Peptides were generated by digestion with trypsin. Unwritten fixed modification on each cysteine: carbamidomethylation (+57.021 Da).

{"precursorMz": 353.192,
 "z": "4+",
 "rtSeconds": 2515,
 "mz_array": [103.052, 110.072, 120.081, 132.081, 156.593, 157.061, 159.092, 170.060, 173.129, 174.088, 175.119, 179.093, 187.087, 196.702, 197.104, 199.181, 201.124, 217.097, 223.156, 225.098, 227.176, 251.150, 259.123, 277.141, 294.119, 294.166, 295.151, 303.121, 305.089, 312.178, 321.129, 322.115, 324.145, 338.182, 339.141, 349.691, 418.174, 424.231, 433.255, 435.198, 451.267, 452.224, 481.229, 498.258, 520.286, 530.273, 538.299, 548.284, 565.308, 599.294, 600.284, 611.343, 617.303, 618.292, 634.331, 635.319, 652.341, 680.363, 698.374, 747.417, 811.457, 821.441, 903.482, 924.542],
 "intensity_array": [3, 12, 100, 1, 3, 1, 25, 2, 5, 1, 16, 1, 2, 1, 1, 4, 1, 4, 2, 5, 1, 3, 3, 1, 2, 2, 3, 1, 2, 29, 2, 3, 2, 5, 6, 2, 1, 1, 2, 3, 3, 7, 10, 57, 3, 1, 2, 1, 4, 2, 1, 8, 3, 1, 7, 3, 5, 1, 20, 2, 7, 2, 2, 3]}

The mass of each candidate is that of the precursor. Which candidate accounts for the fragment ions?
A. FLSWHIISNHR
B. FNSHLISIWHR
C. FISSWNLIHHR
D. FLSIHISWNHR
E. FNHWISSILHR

Pick B, FNSHLISIWHR.

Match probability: 0.99
What each peak is:
m/z 175.119: y1 +R
m/z 312.178: y2 +H
m/z 156.593: y2 2+
m/z 498.258: y3 +W
m/z 611.343: y4 +I
m/z 698.374: y5 +S
m/z 349.691: y5 2+
m/z 811.457: y6 +I
m/z 924.542: y7 +L
m/z 599.294: b5
m/z 294.166: y2-H2O
m/z 295.151: y2-NH3
m/z 481.229: y3-NH3
m/z 680.363: y5-H2O
m/z 173.129: int IS-CO
m/z 197.104: int SH-CO
m/z 199.181: int LI-CO
m/z 201.124: int IS
m/z 223.156: int HL-CO
m/z 225.098: int SH
m/z 227.176: int LI
m/z 251.150: int HL
m/z 321.129: int NSH-H2O
m/z 324.145: int WH
m/z 338.182: int SHL
m/z 339.141: int NSH
m/z 451.267: int SHLI
m/z 452.224: int NSHL
m/z 110.072: H immonium
m/z 120.081: F immonium
m/z 159.092: W immonium